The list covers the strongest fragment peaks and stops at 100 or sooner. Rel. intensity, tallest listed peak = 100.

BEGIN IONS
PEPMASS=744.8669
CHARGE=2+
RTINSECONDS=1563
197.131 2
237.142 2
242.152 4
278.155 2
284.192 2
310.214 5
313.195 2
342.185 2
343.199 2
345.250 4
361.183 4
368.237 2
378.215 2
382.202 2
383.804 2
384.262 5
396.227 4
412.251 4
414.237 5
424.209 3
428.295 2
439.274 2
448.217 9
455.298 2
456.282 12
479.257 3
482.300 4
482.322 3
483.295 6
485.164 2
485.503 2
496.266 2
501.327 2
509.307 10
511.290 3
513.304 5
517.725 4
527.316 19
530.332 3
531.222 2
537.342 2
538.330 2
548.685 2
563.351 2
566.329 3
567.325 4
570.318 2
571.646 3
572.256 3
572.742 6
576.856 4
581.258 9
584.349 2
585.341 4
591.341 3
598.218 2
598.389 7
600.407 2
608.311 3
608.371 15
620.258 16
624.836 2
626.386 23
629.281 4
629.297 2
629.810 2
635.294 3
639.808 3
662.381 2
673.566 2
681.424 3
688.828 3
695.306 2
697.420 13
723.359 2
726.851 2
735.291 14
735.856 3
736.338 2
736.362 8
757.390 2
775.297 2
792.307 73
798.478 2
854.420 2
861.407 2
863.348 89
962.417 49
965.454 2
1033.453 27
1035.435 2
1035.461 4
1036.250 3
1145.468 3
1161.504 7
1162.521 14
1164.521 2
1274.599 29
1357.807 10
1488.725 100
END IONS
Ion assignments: 361.183 is y3 | 448.217 is y4 | 620.258 is y6 | 735.291 is y7 | 792.307 is y8 | 863.348 is y9 | 962.417 is y10 | 1033.453 is y11 | 1161.504 is y12 | 581.258 is y12^2 | 1274.599 is y13 | 456.282 is b4 | 527.316 is b5 | 626.386 is b6 | 697.420 is b7 | 775.297 is y8-17 | 572.256 is y12-18^2 | 572.742 is y12-17^2 | 629.281 is y13-17^2 | 197.131 is b2-18 | 310.214 is b3-18 | 509.307 is b5-18 | 608.371 is b6-18 | 598.389 is a6 | 735.856 is precursor-18^2 | 736.362 is precursor-17^2 | 1488.725 is precursor | 343.199 is int. TIQ | 414.237 is int. TIQA
Proposed peptide: LTIQAVAGDGDSADR
Reliability: 99%
Error: -1.6 ppm | Share of listed intensity explained: 73% | Protein match: Translation initiation factor IF-2 (infB, Q9AC25) | Observed mass: 1487.719 Da | Residues whose order the peaks leave open: L1-T2, G10-D11, A13-R15

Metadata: Source organism: Caulobacter vibrioides NA1000. Proteins were subjected to digestion with trypsin. Instrument: timsTOF Pro.